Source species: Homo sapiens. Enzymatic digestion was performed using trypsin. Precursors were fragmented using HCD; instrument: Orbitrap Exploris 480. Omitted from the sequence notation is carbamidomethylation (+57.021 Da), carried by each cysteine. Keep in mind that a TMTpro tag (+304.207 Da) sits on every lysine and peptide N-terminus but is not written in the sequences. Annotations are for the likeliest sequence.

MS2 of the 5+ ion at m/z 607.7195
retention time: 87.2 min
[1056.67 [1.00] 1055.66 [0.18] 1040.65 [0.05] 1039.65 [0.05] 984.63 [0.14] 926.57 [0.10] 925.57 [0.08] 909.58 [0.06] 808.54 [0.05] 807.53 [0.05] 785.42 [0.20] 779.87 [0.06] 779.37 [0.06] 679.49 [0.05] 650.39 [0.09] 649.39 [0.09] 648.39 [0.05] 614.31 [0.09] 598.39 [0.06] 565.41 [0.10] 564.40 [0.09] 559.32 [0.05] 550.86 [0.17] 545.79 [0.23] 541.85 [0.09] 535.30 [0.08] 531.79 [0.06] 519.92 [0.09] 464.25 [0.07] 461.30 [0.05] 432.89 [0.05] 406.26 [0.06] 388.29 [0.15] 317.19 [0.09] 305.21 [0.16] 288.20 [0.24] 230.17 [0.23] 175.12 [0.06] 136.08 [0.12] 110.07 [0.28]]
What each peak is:
| m/z | ion |
|---|---|
| 110.07 | imm(H) |
| 136.08 | imm(Y) |
| 175.12 | y1 |
| 288.20 | y2 |
| 305.21 | whole tag |
| 317.19 | b3^2 |
| 464.25 | b5^2 |
| 519.92 | b10^3 |
| 545.79 | b6^2 |
| 559.32 | y5 |
| 614.31 | b7^2 |
| 779.37 | b10^2 |
| 779.87 | b10^2 13C |
| 785.42 | y7 |
What it could be: {"RGDFFYHSENPKYPEVGDLR": "90%"}
Calculated monoisotopic mass: 3033.5594 Da
Error: +0.6 ppm
Intensity explained: 36%
Bonds covered: 9 of 19
From protein: Transmembrane protein 43 (TMEM43, Q9BTV4)
Position in protein: 221-240
Species: Homo sapiens
Precursor neutral mass: 3033.561 Da